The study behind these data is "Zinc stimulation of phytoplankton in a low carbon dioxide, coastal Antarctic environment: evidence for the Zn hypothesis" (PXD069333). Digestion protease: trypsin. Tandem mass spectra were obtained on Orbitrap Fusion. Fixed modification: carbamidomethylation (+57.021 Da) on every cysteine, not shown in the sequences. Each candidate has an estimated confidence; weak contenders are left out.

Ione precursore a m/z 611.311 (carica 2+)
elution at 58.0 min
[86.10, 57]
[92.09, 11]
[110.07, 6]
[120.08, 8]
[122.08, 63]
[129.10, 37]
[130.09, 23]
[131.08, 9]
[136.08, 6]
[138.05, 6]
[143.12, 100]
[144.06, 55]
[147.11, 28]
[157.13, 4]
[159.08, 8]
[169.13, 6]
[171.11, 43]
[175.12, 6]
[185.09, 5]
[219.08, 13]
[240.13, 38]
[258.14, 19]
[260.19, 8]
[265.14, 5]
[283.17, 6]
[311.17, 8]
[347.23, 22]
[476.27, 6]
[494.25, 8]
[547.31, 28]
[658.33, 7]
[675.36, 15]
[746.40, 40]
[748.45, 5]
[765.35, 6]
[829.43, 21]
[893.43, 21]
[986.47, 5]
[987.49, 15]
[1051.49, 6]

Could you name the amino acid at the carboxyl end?
Lysine, written K.

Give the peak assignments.
147.11 y1 +K, 260.19 y2 +L, 347.23 y3 +S, 476.27 y4 +E, 547.31 y5 +A, 675.36 y6 +Q, 746.40 y7 +A, 893.43 y8 +M[Oxidation], 1051.49 y10 +SA, 171.11 b2 +GL, 258.14 b3 +S, 129.10 y1-H2O, 130.09 y1-NH3, 658.33 y6-NH3, 829.43 y8-CH4SO, 240.13 b3-H2O, 311.17 b4-H2O, 143.12 a2, 131.08 internal SA-CO, 159.08 internal SA, 219.08 internal AM[Oxidation], 86.10 imm(L/I)

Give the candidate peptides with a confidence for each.
GLSAM[Oxidation]AQAESLK (confidence 0.99)

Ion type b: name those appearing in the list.
b2 and b3.

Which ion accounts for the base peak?
At m/z 143.12 the ion is a2, which denotes the first 2 residues (GL), charge 1+, minus CO.

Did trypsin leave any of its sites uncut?
None present.